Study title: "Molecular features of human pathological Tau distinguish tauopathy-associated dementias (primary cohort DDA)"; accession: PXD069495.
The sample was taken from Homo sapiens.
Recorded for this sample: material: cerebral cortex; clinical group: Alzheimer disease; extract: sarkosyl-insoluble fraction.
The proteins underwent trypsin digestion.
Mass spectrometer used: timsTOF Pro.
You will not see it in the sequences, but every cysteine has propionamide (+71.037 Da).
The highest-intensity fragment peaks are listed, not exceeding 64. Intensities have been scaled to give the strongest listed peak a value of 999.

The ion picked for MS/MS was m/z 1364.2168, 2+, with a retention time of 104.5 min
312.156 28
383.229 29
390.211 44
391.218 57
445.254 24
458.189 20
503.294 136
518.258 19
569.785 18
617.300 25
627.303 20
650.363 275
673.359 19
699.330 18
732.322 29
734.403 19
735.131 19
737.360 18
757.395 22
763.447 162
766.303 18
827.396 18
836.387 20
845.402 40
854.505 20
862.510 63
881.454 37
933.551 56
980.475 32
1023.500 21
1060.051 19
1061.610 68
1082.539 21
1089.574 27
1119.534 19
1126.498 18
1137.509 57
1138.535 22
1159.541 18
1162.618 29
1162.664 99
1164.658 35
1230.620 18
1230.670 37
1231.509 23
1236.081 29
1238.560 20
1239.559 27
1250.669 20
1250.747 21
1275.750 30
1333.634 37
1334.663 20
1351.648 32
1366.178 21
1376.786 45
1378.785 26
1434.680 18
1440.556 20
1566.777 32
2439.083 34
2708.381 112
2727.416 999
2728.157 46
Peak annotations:
390.211 → y3 +NTR
503.294 → y4 +L
650.363 → y5 +F
763.447 → y6 +I
862.510 → y7 +V
933.551 → y8 +A
1061.610 → y9 +Q
1162.664 → y10 +T
1275.750 → y11 +I
1376.786 → y12 +T
617.300 → b5
732.322 → b6 +D
845.402 → b7 +L
1137.509 → b9 +YE
1238.560 → b10 +T
1351.648 → b11 +L
312.156 → b3-H2O
827.396 → b7-H2O
1333.634 → b11-H2O
1434.680 → b12-H2O
2727.416 → precursor
1239.559 → b10 13C
Best hit: LDTLCDLYETLTITQAVIFLNTR
ID confidence: 0.75
Competing matches: LDTLCDLYETLTITQAVIFINTR (confidence 0.20)
Observed mass: 2726.419 Da